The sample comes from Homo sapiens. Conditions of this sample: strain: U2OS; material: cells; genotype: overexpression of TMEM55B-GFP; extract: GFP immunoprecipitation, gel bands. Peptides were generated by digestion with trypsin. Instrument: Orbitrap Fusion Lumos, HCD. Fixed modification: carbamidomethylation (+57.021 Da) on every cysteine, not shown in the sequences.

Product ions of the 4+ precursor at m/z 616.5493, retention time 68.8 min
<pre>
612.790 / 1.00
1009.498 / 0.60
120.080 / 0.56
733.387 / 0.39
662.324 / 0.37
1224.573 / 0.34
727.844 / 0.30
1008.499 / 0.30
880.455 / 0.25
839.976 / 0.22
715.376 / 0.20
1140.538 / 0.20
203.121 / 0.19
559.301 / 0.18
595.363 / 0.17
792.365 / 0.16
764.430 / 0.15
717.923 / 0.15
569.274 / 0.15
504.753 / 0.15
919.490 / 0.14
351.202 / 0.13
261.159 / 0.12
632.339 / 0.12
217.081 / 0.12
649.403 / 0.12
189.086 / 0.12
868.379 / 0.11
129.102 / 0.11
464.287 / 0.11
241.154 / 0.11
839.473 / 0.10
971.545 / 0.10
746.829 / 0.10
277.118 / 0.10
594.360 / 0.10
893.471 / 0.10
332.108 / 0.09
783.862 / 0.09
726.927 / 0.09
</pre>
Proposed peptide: KLQFDTFEMVSEDEDGKLGFK [99%]
Modified residues: none | Chemical formula: C110H167N25O37S | Calculated mass: 2462.1675 Da | Bond coverage: 13 of 20 | Source protein: Dual E2 ubiquitin-conjugating enzyme/E3 ubiquitin-protein ligase BIRC6 (BIRC6, Q9NR09) | Position in protein: 4534-4554 | Organism: Homo sapiens | Residues whose order the peaks leave open: K1-D5, G16-K17, G19-K21
Peak labels: {"120.080": "immonium F", "129.102": "y1-H2O+", "189.086": "int. DT-CO", "217.081": "int. DT", "277.118": "int. FE", "332.108": "int. SED", "351.202": "y3+", "464.287": "y4+", "504.753": "y9++", "569.274": "y10++", "612.790": "y11++", "632.339": "b5+", "649.403": "y6+", "662.324": "y12++", "715.376": "b6-H2O+", "727.844": "y13++", "733.387": "b6+", "764.430": "y7+", "792.365": "y14++", "880.455": "b7+", "893.471": "y8+", "1008.499": "y9+", "1009.498": "b8+", "1140.538": "b9+", "1224.573": "y11+"}